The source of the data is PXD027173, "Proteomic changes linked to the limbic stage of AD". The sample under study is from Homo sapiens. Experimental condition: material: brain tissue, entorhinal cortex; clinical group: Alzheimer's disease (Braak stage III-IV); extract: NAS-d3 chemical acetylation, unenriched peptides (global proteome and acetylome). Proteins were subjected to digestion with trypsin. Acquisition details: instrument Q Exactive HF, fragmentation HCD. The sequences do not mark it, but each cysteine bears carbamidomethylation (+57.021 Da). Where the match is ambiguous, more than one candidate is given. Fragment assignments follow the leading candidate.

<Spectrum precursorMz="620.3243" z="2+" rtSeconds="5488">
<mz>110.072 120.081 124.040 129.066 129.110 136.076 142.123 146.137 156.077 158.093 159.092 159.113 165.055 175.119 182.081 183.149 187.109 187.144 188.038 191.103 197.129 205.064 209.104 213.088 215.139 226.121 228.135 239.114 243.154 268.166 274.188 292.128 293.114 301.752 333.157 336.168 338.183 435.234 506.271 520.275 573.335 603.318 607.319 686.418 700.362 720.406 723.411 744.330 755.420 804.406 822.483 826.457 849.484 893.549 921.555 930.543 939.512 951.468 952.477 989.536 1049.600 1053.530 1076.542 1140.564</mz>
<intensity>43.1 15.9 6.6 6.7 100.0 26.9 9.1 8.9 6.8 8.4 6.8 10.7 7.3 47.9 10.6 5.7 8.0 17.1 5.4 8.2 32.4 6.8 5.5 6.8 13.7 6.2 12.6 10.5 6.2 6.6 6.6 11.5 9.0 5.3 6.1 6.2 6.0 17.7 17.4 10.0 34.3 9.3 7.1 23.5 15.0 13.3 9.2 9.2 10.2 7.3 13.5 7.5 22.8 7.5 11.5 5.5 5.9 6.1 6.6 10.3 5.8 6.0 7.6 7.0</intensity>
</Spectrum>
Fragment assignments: 175.12 (y(1)) | 274.19 (y(2)) | 573.34 (y(5)) | 686.42 (y(6)) | 849.48 (y(7)) | 1053.53 (y(9)) | 1140.56 (y(10)) | 187.11 (b(2)) | 158.09 (y(1)-NH3) | 989.54 (y(9)-CH4SO) | 226.12 (b(3)-H2O) | 159.11 (a(2)) | 136.08 (imm(Y))
Best candidate: VSGM(+15.99)YLGELVR (prob. 0.99)
Modified residues: oxidation on M4
Molecular formula: C54H90N14O17S
Backbone bonds with an ion: 7 of 10
Protein: Hexokinase-1 (HK1, P19367)
Protein positions: 297-307
Protein's organism: Homo sapiens
Precursor neutral mass: 1238.634 Da
Cleavage: one end was not made by the enzyme
Order not shown by the fragments: G3-M4, G7-L9